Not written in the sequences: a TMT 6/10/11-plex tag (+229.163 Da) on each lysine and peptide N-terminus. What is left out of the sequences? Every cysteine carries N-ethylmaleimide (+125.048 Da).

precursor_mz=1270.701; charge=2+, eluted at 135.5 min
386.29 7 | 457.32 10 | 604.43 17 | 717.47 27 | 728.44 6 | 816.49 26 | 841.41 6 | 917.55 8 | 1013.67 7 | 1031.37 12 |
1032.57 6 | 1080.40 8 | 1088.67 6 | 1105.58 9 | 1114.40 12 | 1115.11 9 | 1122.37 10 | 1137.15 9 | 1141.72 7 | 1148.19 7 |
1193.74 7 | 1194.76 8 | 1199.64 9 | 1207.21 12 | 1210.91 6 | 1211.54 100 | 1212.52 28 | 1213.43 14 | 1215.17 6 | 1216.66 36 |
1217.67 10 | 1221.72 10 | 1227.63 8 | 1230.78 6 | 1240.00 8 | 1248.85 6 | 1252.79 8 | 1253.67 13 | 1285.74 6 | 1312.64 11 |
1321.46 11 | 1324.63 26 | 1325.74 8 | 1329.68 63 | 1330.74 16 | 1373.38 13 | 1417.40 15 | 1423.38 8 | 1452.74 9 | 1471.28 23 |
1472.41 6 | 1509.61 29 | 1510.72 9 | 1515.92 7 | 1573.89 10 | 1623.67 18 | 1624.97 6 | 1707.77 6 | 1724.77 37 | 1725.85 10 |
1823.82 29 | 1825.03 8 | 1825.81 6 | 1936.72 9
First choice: NIFIVTNGQIPSWLNLDNPR
P(correct): 0.99
Also possible: none
Modified residues: only the fixed ones
Calculated monoisotopic mass: 2539.3750 Da
Intensity explained: 67%
Source protein: N-acetylglucosamine-1-phosphotransferase subunits alpha/beta (Gnptab, Q69ZN6)
Location: 345-364
Species: Mus musculus
Stretches of unproven order: N1-I2, S12-W13, N15-D17, N18-R20
Annotated peaks:
- y10+, 1211.54
- b10+, 1329.68
- y15+, 1724.77
- b9+, 1216.66
- y13+, 1509.61
- y16+, 1823.82
- y10+ M+1, 1212.52
- b4+, 717.47
- b5+, 816.49
- y11+, 1324.63
- y14+, 1623.67
- b3+, 604.43
- b10+ M+1, 1330.74
- y9+, 1114.40
- b7+, 1031.37
- b10-NH3+, 1312.64
- b2+, 457.32
- y15+ M+1, 1725.85
- b9+ M+1, 1217.67
- b9-NH3+, 1199.64
- y17+, 1936.72
- y12+, 1452.74
- y13+ M+1, 1510.72
- y11+ M+1, 1325.74
- b6+, 917.55
- b7-H2O+, 1013.67
- y3+, 386.29
- b8+, 1088.67
- y15-NH3+, 1707.77
- y7+, 841.41
- y6+, 728.44

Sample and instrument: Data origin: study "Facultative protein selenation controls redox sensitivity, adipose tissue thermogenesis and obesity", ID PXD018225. Organism of origin: Mus musculus. Protease for the digest: trypsin. Note that the data were acquired on LTQ Orbitrap Velos with CID fragmentation. Fragment tolerance: 0.5 m/z.